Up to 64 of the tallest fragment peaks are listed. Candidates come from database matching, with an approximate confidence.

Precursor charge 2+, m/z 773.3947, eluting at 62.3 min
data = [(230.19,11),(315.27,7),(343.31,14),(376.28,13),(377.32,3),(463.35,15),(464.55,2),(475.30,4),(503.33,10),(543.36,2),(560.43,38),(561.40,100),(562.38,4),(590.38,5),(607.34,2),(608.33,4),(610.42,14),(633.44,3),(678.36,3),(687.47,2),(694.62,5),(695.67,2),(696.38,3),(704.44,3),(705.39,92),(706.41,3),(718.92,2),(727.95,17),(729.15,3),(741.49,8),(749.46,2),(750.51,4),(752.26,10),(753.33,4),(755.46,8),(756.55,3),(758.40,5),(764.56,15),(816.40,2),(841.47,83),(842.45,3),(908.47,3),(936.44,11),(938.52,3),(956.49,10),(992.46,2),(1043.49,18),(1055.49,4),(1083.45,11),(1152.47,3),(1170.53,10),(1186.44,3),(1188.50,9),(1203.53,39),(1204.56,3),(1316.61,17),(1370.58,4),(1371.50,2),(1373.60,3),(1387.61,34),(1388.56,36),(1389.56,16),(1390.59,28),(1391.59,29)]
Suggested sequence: (tmt)-LC(cam)SDAC(cam)FSK(tmt)
Estimated confidence: confident
Monoisotopic mass: 1544.7733 Da
Mass error: +1.0 ppm
Intensity explained: 49%
Bonds covered: 7 of 8
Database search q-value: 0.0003
Measured neutral mass: 1544.775 Da
Order taken from the database: A5-C6
Explained peaks: [(705.39, "b4"), (841.47, "y5"), (1203.53, "y8"), (1043.49, "y7"), (463.35, "y2"), (764.56, "prec-H2O^2+"), (343.31, "b1"), (610.42, "y3"), (376.28, "y1"), (936.44, "b6"), (1083.45, "b7"), (503.33, "b2"), (956.49, "y6"), (1170.53, "b8"), (315.27, "a1"), (590.38, "b3"), (758.40, "b5-H2O"), (475.30, "a2"), (1055.49, "a7"), (908.47, "a6"), (1186.44, "y8-NH3"), (377.32, "y1 isotope"), (842.45, "y5 isotope"), (938.52, "y6-H2O"), (706.41, "b4 isotope"), (1152.47, "b8-H2O"), (1204.56, "y8 isotope"), (687.47, "b4-H2O")]

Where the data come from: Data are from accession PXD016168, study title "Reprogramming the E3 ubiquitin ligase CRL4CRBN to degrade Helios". Taxonomy: Homo sapiens. Proteolytic enzyme: trypsin. Setup: Orbitrap Fusion Lumos, CID. Expect fragment mass errors of up to 0.5 m/z.